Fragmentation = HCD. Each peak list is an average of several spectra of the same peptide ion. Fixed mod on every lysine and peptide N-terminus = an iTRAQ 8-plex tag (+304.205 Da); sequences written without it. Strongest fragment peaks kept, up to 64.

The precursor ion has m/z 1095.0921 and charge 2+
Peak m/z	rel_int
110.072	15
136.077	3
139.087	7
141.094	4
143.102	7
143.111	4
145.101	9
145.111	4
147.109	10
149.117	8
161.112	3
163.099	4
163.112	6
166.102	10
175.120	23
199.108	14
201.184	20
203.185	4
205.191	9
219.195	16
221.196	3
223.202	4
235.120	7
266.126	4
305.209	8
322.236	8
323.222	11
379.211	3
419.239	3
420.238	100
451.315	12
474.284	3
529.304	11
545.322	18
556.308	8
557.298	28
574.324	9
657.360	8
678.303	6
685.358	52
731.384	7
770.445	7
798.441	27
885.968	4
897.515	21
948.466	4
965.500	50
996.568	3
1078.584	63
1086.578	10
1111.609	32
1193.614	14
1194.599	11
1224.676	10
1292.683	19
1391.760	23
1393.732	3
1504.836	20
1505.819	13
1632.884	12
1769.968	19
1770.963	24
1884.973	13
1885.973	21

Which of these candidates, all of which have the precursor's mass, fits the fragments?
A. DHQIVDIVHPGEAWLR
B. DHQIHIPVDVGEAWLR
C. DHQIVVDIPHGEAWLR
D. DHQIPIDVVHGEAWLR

The answer is C. Count the b and y ions that match: 16 for A, 12 for B, 20 for C and 12 for D.

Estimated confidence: almost certain
Peaks accounted for:
mz,ion
110.072,imm. H
175.120,y1
235.120,PH internal
266.126,HQ internal
305.209,whole tag
379.211,HQI internal
420.238,b1
474.284,y3
529.304,a2
545.322,y4
557.298,b2
657.360,a3
678.303,PHGEAW internal
685.358,b3
731.384,y6
770.445,a4
798.441,b4
897.515,b5
948.466,y8-17
965.500,y8
996.568,b6
1078.584,y9
1086.578,precursor-17(2+)
1111.609,b7
1193.614,y10
1194.599,y10 13C
1224.676,b8
1292.683,y11
1391.760,y12
1504.836,y13
1505.819,y13 13C
1632.884,y14
1769.968,y15
1770.963,y15 13C
1884.973,b14-17
1885.973,b14-17 13C